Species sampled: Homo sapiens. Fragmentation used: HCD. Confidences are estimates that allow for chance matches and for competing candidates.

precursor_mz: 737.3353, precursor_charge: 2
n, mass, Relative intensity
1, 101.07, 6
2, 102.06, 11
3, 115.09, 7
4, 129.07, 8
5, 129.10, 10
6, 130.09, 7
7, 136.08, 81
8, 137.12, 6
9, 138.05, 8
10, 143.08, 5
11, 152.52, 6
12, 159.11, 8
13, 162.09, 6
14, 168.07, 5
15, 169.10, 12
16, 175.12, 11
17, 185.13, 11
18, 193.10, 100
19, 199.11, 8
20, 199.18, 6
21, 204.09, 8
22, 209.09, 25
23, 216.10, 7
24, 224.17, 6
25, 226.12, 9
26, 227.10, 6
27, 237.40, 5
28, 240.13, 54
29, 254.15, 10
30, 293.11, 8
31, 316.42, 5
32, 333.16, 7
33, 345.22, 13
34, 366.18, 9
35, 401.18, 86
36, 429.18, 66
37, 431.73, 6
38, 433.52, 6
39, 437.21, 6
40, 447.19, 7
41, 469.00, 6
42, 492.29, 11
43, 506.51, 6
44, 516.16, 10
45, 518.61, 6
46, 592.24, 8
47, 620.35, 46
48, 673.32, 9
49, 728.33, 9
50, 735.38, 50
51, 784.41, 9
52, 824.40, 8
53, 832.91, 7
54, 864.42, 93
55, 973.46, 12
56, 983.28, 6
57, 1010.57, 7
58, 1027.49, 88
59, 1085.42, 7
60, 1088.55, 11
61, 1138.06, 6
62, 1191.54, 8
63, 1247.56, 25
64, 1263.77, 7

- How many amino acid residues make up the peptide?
  Residue count: 13.

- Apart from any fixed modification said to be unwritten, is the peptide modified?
  None to report.

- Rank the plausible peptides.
  EPGYYEDGAFGIR, 99%

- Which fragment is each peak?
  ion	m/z
y8	864.42
y9	1027.49
imm Y	136.08
b4-H2O	429.18
y7	735.38
y6	620.35
b2-H2O	209.09
y11	1247.56
y3	345.22
a1	102.06
y4	492.29
y1	175.12
precursor-H2O 2+	728.33
int(YE)	293.11
b5-H2O	592.24
a2	199.11
int(GA)	129.07
int(GAFG)	333.16
b4	447.19
int(GA-CO)	101.07
b2	227.10

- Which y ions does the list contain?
  y1, y3, y4, y6, y7, y8, y9 and y11.